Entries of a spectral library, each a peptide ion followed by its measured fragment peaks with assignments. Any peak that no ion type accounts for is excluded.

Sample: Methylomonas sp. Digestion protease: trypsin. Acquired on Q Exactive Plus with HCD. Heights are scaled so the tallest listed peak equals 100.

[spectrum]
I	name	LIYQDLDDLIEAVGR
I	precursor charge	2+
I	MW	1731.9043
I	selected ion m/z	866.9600
Mass,rel. int.,annotation
101.071,6,imm Q
112.087,3,imm R-NH3
136.076,100,imm Y
158.093,3,y1-NH3
175.119,12,y1
199.181,94,a2
201.123,3,internal DL-CO
215.114,4,y2-NH3
227.176,55,b2
229.118,4,internal DL
232.141,34,y2
244.093,11,internal QD
249.160,6,internal IY-CO
277.154,5,internal IY
292.129,34,internal YQ
314.182,3,y3-NH3
331.208,13,y3
342.202,5,internal DLI
344.145,6,internal DLD
357.176,4,internal QDL
390.238,6,b3
402.246,34,y4
405.212,3,internal IYQ
407.156,35,internal YQD
457.229,4,internal LDDL
459.172,3,internal DLDD
472.206,3,internal QDLD
513.282,3,y5-H2O
520.240,5,internal IYQD
531.289,32,y5
633.325,4,b5
644.372,26,y6
663.340,6,y12-H2O++
757.457,37,y7
872.484,36,y8
987.512,47,y9
1100.596,36,y10
1198.604,3,y11-NH3
1215.623,68,y11
1325.672,7,y12-H2O
1326.658,20,y12-NH3
1343.681,17,y12
1506.744,30,y13
Certainty: 0.99

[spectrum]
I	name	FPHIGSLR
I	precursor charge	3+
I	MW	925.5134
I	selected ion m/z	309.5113
Mass,rel. int.,annotation
110.072,19,imm H
112.088,1,imm R-NH3
120.081,100,imm F
158.093,4,y1-NH3
175.119,16,y1
207.124,5,internal PH-CO
223.155,7,internal HI-CO
235.119,18,internal PH
240.134,1,internal IGS-H2O
251.150,4,internal HI
258.147,2,internal IGS
271.176,2,y2-NH3
288.202,1,y2
341.703,11,y6++
364.176,1,b3-H2O
375.236,2,y3
382.187,2,b3
390.230,1,y7++
414.245,1,y4-H2O
415.230,1,y4-NH3
432.257,19,y4
528.316,1,y5-NH3
545.341,22,y5
682.399,5,y6
Certainty: 0.99

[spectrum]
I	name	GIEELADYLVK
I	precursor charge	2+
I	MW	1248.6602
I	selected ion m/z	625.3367
Mass,rel. int.,annotation
102.055,10,imm E
129.103,7,y1-H2O
130.087,8,y1-NH3
136.076,11,imm Y
143.118,100,a2
147.113,15,y1
157.133,2,internal LA-CO
171.113,33,b2
185.129,2,internal LA
185.165,2,internal LV-CO
187.072,2,internal AD
213.160,2,internal LV
215.139,3,internal IE-CO
228.171,2,y2-H2O
231.098,6,internal EE-CO
241.082,9,internal EE-H2O
243.133,3,internal IE
246.181,15,y2
249.159,2,internal YL-CO
251.103,2,internal DY-CO
259.092,14,internal EE
277.154,6,internal YL
279.098,6,internal DY
300.155,14,b3
350.135,15,internal ADY
354.166,7,internal IEE-H2O
359.265,9,y3
372.177,3,internal IEE
392.182,7,internal DYL
411.188,5,b4-H2O
429.197,5,b4
463.218,12,internal LADY
522.329,14,y4
637.355,12,y5
708.392,23,y6
821.478,13,y7
932.507,2,y8-H2O
950.520,7,y8
1061.557,2,y9-H2O
1079.563,7,y9
Certainty: 0.99